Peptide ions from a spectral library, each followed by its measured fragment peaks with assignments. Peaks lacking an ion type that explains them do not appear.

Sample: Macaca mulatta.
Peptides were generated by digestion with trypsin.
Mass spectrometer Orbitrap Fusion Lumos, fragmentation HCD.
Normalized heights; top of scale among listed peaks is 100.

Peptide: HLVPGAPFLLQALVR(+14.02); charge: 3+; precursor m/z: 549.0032
189.135	8	y1
217.134	19	internal PF-CO
242.150	5	internal LQ
245.128	13	internal PF
251.151	22	b2
288.202	15	y2
332.210	15	b3-H2O
336.695	26	b7++
350.219	25	b3
358.213	10	internal PFL
401.288	16	y3
410.230	9	b8++
466.770	10	b9++
470.237	7	internal PGAPF
472.325	50	y4
504.291	13	b5
535.840	8	y9++
575.331	94	b6
600.384	100	y5
713.468	82	y6
791.463	9	a8
819.451	67	b8
826.552	45	y7
932.533	29	b9
973.618	25	y8
Assignment confidence: probable

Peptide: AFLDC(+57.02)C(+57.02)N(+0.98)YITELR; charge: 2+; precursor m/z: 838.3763
191.118	63	a2
219.113	68	b2
288.203	33	y2
518.299	58	y4
631.383	51	y5
794.436	42	y6
909.472	42	y7
1069.506	64	y8
1229.535	63	y9
1344.562	100	y10
1457.641	42	y11
Assignment confidence: confident